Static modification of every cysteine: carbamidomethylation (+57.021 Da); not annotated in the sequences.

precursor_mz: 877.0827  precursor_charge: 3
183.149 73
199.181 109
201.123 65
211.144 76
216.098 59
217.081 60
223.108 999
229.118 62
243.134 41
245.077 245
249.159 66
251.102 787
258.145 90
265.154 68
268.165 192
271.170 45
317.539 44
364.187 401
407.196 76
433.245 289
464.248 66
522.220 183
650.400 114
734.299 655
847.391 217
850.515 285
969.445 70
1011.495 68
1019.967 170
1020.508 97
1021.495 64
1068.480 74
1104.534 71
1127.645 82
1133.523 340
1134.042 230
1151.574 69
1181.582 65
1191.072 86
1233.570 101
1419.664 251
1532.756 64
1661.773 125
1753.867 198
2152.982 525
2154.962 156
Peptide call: SYLLNTFEELWEKELPDDMEK (prob. 0.99)
Elemental formula: C119H177N25O40S | Calculated mass: 2628.2305 Da | Error: -1.6 ppm | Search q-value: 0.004 | Specificity: one end was not made by the enzyme | Order not fixed by the main ion series: S1-Y2, F7-E8, K13-E14, P16-D17, M19-K21
Ions assigned:
* 183.149 = int(LP-CO)
* 211.144 = int(LP)
* 216.098 = int(NT)
* 223.108 = a2
* 243.134 = int(EL)
* 251.102 = b2
* 258.145 = y2-H2O
* 364.187 = b3
* 407.196 = y3
* 522.220 = y4
* 734.299 = y6
* 847.391 = y7
* 969.445 = y15^2
* 1019.967 = y16^2
* 1068.480 = y17-NH3^2
* 1104.534 = y9
* 1133.523 = y18^2
* 1181.582 = y19-NH3^2
* 1233.570 = y10
* 1419.664 = y11
* 1532.756 = y12
* 1661.773 = y13
* 2152.982 = y17

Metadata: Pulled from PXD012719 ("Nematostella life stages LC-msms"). This sample is of Nematostella vectensis origin. Enzymatic digestion was performed using trypsin. The instrument was Q Exactive. The software merged each recognised isotope cluster into one peak at charge 1.